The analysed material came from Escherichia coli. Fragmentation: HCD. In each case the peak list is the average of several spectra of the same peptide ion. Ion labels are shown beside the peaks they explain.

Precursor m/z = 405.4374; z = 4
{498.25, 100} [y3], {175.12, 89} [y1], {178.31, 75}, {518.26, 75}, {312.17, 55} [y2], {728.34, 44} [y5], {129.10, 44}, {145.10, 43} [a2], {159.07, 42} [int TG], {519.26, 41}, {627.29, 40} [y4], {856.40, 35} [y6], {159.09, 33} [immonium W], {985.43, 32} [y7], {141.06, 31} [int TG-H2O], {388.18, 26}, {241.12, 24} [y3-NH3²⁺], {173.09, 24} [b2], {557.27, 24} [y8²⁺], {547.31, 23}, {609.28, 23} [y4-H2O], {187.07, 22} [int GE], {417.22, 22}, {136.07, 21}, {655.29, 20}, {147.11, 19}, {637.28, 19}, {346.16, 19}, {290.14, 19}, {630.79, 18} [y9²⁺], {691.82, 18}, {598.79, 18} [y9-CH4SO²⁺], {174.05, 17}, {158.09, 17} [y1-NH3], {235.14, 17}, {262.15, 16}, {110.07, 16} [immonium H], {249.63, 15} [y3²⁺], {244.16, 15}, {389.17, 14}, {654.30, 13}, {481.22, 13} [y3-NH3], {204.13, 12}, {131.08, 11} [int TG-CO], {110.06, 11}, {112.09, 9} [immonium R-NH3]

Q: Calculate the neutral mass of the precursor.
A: It comes to 1617.720 Da, via (m/z − 1.00728) × 4.

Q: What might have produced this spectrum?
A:
1. ATGEM[Oxidation]KEQTEWHR, very high

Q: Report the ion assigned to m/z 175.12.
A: The m/z 175.12 peak is y1, meaning the last residue (R), charge 1+.

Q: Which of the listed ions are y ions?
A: y1, y2, y3, y4, y5, y6, y7, y8 and y9.

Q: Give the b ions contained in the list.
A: b2.

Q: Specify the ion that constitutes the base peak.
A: m/z 498.25: y3, the last 3 residues (WHR), charge 1+.